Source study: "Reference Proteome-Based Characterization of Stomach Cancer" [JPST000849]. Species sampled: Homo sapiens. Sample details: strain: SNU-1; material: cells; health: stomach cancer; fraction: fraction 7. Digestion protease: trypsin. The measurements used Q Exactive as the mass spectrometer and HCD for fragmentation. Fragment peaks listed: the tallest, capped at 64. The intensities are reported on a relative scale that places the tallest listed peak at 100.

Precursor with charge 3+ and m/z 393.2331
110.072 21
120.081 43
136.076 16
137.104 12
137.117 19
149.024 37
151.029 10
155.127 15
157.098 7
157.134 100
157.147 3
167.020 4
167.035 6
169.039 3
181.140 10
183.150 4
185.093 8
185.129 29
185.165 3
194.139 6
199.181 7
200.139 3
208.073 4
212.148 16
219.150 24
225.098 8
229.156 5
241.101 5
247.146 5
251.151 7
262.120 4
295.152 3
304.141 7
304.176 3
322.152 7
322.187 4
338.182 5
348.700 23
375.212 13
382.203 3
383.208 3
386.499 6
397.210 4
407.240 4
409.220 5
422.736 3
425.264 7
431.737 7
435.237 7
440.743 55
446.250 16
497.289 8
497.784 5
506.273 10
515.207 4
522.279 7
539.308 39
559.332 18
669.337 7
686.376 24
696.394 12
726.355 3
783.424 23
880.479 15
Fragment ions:
y1: 155.127
y2: 212.148
y3: 375.212
y4: 446.250
y5: 559.332
y6: 696.394
y6^2: 348.700
y7: 783.424
y8: 880.479
y8^2: 440.743
y9^2: 497.289
b2: 185.129
y1-H2O: 137.117
y2-H2O: 194.139
y7-H2O^2: 383.208
y8-H2O^2: 431.737
a2: 157.134
int(PS-CO): 157.098
int(PS): 185.093
int(SH): 225.098
int(HL): 251.151
int(PSH-H2O): 304.141
int(PSH): 322.152
int(HLA): 322.187
int(SHL): 338.182
int(SHLA): 409.220
int(IPSH): 435.237
int(PSHLA): 506.273
int(PSHLAY): 669.337
imm. H: 110.072
imm. Y: 136.076
Candidate: AIIPSHLAYGK(+8.01)
Probability: 0.99
Modified residues: a heavy SILAC label on K11
Chemical formula: C49[13C]6H88N12[15N]2O14
Precursor error: +2.4 ppm
Bond coverage: 9 of 10
Measured neutral mass: 1176.677 Da
Order not fixed by the main ion series: A1-I2